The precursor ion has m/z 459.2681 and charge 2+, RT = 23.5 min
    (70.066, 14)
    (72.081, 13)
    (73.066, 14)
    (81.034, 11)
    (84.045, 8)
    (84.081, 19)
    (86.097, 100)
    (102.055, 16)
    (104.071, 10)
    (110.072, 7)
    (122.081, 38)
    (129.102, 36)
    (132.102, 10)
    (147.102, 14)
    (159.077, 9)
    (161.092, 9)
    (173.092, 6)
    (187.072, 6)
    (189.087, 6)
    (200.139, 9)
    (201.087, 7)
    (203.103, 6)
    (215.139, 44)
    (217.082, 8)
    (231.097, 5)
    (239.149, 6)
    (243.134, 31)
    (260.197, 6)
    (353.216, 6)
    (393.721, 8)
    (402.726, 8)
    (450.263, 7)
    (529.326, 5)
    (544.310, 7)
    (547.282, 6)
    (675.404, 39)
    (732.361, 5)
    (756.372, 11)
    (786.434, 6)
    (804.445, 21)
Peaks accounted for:
* 132.102 = y1
* 260.197 = y2
* 675.404 = y6
* 804.445 = y7
* 402.726 = y7++
* 243.134 = b2
* 786.434 = b7
* 393.721 = b7++
* 215.139 = a2
* 450.263 = prec-H2O++
* 173.092 = int EA-CO
* 189.087 = int ES-CO
* 200.139 = int AK
* 201.087 = int EA
* 217.082 = int ES
* 84.045 = immonium E-H2O
* 84.081 = immonium K-NH3
* 86.097 = immonium L/I
* 102.055 = immonium E
ID: IESEAKKL (high)
Modifications: none
Elemental formula: C40H72N10O14
Mass error: -1.4 ppm
Explained intensity: 60%
Bonds covered: 4 of 7
Protein match: Centrosome-associated protein 350 (CEP350, Q5VT06)

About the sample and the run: The sample is from Homo sapiens. Sample details: strain: HMy2.C1R transfected with HLA-B*40:02; material: B lymphoblastoid cells; extract: HLA class I-bound peptides (W6/32 immunoaffinity, acid elution). No protease digestion was performed before the peptides were measured. Acquisition: HCD on Q Exactive.